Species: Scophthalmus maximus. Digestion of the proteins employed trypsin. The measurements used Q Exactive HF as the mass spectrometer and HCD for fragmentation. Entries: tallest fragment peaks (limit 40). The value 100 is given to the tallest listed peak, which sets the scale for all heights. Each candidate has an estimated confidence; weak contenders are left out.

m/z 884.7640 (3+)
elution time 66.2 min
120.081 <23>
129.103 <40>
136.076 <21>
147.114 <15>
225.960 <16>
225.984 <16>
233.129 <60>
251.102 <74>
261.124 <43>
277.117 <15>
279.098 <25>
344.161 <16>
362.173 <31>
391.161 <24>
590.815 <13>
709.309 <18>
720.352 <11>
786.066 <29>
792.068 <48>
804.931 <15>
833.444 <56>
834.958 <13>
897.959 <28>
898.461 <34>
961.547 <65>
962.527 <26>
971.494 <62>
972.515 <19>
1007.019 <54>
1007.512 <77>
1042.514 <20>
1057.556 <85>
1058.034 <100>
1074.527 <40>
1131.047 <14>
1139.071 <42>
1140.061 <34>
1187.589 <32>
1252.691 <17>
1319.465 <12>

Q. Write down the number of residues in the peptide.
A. Length: 23 residues.

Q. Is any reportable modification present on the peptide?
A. Yes, as follows: carbamidomethylation on C11.

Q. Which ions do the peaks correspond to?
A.
- 147.11: y1 +K
- 961.55: y9
- 1252.69: y11 +YK
- 804.93: y14++ +PC(cam)V
- 833.44: y15++ +G
- 897.96: y16++ +E
- 971.49: y17++ +F
- 1007.02: y18++ +A
- 1057.56: y19++ +T
- 1139.07: y20++ +Y
- 1187.59: y21++ +P
- 792.07: y21+++
- 279.10: b2 +DY
- 129.10: y1-H2O
- 251.10: a2
- 233.13: internal YP-CO
- 261.12: internal YP
- 344.16: internal PYT-H2O
- 362.17: internal PYT
- 120.08: imm. F
- 136.08: imm. Y
- 898.46: y16++ isotope
- 1007.51: y18++ isotope

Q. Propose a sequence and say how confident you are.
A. DYPYTAFEGPC(cam)VYKPELASAFVK
ID confidence: 99%